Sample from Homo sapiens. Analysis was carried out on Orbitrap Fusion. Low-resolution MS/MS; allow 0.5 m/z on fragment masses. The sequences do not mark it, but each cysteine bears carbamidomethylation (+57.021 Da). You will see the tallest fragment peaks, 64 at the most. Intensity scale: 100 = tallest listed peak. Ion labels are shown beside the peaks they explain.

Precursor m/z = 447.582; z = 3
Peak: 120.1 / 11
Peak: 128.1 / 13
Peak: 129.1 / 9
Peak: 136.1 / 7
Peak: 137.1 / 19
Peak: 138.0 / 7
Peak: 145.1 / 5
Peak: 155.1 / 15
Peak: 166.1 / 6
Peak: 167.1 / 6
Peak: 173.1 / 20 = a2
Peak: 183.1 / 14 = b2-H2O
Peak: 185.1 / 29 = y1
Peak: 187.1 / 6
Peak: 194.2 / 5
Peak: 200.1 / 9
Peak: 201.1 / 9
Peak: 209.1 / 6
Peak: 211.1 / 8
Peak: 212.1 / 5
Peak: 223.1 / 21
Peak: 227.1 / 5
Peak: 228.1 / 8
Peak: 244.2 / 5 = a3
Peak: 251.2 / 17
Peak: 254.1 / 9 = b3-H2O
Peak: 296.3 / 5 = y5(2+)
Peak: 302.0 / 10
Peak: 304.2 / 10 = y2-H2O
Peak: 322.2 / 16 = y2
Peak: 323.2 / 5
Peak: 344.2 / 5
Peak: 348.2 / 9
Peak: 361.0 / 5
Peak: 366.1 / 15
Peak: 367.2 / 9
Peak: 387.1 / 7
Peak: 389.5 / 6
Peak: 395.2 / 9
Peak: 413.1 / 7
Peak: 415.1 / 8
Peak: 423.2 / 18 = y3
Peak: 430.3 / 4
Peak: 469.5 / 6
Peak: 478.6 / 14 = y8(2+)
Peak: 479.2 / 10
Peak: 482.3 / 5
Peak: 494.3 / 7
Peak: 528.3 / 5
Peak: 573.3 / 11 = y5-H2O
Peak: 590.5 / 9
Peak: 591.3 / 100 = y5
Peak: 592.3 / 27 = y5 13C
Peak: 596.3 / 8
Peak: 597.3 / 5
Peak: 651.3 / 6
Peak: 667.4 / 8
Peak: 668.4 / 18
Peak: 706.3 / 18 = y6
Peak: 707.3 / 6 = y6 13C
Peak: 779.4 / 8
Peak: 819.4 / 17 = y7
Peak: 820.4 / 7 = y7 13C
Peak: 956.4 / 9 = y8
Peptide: VTAIHIDPATHR[Label:13C(6)15N(4)] (prob. 0.99)
Modified residues: a heavy SILAC label on R12
Formula: C52[13C]6H95N15[15N]4O17
Calculated mass: 1339.7236 Da
Matched intensity: 46%
Bond coverage: 7 of 11
Protein: Fatty acid synthase (FASN, P49327)
Neutral mass: 1339.724 Da
Residues the ladder does not order: V1-I4, P8-A9